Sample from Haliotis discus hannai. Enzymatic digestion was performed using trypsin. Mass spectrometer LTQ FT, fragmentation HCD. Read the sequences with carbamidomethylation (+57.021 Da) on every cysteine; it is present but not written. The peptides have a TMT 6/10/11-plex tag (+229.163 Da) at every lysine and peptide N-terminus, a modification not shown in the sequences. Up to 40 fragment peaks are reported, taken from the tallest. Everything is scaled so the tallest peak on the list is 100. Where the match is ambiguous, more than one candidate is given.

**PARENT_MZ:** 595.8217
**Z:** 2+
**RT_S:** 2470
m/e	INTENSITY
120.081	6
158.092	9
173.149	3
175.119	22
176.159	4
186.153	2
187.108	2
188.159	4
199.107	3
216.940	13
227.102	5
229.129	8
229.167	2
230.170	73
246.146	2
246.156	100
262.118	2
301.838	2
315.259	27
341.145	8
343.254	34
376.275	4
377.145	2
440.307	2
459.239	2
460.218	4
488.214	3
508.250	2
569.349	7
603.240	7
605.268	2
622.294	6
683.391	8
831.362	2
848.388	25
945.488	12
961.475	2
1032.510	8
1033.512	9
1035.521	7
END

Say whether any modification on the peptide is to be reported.
No, there is none to report.

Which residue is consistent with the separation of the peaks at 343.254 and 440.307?
Difference 97.053, in line with proline (P) (residue mass 97.053).

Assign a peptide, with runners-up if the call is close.
LPENFDAR (confidence 99%)

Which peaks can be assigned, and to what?
y1 175.119, y2 246.156, y4 508.250, y5 622.294, y7 848.388, b1 343.254, b2 440.307, b3 569.349, b4 683.391, b6 945.488, y1-NH3 158.092, y2-NH3 229.129, y5-NH3 605.268, y7-NH3 831.362, a1 315.259, int PE-CO 199.107, int PE 227.102, int NF 262.118, int PEN 341.145, int NFD 377.145, int PENF 488.214, int PENFD 603.240, imm F 120.081, intact tag 230.170

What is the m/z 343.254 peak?
For m/z 343.254, the assignment is b1: the first residue (L), charge 1+.

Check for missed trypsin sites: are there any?
None were missed.

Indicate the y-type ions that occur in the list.
y1, y2, y4, y5 and y7.